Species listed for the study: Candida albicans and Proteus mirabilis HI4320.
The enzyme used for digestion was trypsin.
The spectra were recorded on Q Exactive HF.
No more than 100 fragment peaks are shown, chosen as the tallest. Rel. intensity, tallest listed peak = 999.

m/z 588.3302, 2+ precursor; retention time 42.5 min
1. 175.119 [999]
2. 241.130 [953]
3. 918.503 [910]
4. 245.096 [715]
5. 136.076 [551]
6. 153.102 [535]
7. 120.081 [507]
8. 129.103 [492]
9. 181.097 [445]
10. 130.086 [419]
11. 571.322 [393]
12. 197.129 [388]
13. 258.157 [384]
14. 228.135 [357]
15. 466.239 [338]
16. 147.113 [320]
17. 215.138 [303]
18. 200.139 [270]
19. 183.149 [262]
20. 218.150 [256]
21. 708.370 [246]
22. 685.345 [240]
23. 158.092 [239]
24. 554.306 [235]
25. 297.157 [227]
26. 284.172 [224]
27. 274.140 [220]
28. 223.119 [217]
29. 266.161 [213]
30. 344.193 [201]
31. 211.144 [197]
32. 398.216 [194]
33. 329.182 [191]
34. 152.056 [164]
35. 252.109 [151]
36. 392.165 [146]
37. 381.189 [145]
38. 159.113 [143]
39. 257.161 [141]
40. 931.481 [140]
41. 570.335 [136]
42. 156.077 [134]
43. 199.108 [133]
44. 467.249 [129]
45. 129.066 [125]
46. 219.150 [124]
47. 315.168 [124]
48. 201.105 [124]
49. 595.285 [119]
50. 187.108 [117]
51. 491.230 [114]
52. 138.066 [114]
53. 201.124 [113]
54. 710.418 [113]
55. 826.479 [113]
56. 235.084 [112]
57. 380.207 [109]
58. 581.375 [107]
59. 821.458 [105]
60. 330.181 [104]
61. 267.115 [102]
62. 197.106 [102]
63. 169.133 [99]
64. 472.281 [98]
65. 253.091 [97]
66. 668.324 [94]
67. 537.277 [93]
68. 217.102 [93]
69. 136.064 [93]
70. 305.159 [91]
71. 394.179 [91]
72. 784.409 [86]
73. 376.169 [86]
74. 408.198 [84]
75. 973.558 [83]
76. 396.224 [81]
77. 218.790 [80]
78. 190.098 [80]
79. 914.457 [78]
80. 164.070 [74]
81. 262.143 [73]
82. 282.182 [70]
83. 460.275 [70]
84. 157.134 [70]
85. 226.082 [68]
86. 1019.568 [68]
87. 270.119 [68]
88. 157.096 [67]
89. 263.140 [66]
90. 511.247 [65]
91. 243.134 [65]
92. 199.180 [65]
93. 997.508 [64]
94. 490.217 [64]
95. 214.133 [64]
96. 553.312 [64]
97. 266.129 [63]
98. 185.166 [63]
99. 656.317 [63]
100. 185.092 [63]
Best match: TRPLLEGSFR
Conf.: firm
Competing matches: -
Formula: C52H86N16O15
Precursor error: -0.0 ppm
Bonds covered: 6 of 9
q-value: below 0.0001
Protein match: Oligopeptide ABC transporter, ATP-binding protein (oppF, B4EXA6)
Location: 315-324
Organism: Proteus mirabilis
Marked peaks: 120.08 immonium F | 158.09 y1-NH3 | 175.12 y1 | 241.13 b2-NH3 | 258.16 b2 | 282.18 b5-H2O(2+) | 305.16 y2-NH3 | 466.24 y4 | 581.38 b5 | 595.29 y5 | 708.37 y6 | 710.42 b6 | 821.46 y7 | 918.50 y8